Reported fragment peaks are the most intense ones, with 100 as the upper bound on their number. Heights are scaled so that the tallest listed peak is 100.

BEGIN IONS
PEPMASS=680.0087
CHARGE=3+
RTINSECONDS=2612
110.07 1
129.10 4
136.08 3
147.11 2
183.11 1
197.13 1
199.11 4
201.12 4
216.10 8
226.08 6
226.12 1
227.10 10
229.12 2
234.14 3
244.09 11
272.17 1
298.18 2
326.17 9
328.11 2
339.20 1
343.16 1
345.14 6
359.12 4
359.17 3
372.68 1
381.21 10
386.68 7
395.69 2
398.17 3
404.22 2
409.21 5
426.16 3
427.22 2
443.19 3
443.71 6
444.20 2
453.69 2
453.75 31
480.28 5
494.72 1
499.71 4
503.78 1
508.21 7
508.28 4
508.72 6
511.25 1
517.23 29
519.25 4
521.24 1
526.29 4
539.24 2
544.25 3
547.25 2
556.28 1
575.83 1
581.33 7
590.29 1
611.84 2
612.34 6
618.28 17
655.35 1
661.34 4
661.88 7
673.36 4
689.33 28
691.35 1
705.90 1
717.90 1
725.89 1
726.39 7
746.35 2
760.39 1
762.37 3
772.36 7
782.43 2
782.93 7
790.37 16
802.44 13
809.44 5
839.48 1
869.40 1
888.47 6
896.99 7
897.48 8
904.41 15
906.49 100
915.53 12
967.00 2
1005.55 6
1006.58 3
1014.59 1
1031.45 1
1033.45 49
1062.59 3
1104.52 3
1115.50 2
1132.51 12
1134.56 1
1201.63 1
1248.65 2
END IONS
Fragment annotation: y1 +K 147.11; y2 +S 234.14; y3 +F 381.21; y4 +V 480.28; y5 +T 581.33; y7 +EV 809.44; y8 +P 906.49; y8++ 453.75; y9 +V 1005.55; y11 +NE 1248.65; b3 +RSN(+0.98) 359.17; b5 +ST 547.25; b6 +A 618.28; b7 +A 689.33; b8 +T 790.37; b8++ 395.69; b9 +N 904.41; b10 +E 1033.45; b10++ 517.23; b11 +V 1132.51; y1-H2O 129.10; y8-H2O 888.47; b8-H2O 772.36; b8-H2O++ 386.68; b9-H2O++ 443.71; b9-NH3++ 444.20; b10-NH3++ 508.72; b11-NH3 1115.50; a5 519.25; a6 590.29; internal-VT-H2O 183.11; internal-VP 197.13; internal-PE-CO 199.11; internal-VT 201.12; internal-TN 216.10; internal-NE-H2O 226.08; internal-PE 227.10; internal-EV 229.12; internal-NE 244.09; internal-EVP 326.17; internal-NEV 343.16; internal-PEVT 427.22; internal-PEVTV 526.29; internal-PEVTVF 673.36
Peptide call: RSN(+0.98)STAATNEVPEVTVFSK [0.99]
Mods: deamidation on N3
Molecular formula: C86H140N24O33
Calculated mass: 2037.0015 Da
Matched intensity: 73%
Cleavages seen: 14 of 18
Source protein: HLA class II histocompatibility antigen, DQ alpha 1 chain (HLA-DQA1, P01909)
Protein positions: 101-119
Protein's organism: Homo sapiens
Precursor neutral mass: 2037.004 Da
Residues whose order the peaks leave open: R1-N3, S4-T5, E13-V14

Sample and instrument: Organism(s): Homo sapiens. Protein cleavage by trypsin. Spectra were acquired by HCD fragmentation.